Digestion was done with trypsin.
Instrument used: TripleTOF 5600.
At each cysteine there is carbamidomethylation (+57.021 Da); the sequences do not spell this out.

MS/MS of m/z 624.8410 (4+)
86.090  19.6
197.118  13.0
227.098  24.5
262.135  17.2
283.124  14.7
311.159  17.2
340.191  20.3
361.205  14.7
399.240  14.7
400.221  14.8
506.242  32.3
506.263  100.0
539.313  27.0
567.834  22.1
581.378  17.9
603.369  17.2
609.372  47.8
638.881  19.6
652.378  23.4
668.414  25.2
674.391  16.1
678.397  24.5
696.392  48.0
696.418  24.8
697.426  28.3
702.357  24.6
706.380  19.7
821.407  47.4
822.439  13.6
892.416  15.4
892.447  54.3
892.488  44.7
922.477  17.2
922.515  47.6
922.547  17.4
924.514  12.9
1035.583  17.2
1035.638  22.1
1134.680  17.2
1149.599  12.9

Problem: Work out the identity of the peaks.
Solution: y2 +DK 262.135, y4 +PF 506.263, y6 +SL 706.380, y7 +D 821.407, y8 +A 892.447, y11 +SAV 1149.599, b3 +RIE 399.240, b5 +PL 609.372, b6 +S 696.392, b8 +PE 922.515, b9 +L 1035.583, b10(2+) +V 567.834, b13(2+) +AAA 674.391, b6-H2O 678.397, b6-NH3(2+) 340.191, a5 581.378, a6 668.414

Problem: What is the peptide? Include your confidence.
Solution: RIEPLSPELVAAASAVADSLPFDK
Conf.: 0.99

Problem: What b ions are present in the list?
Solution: b3, b5, b6, b8, b9, b10 and b13.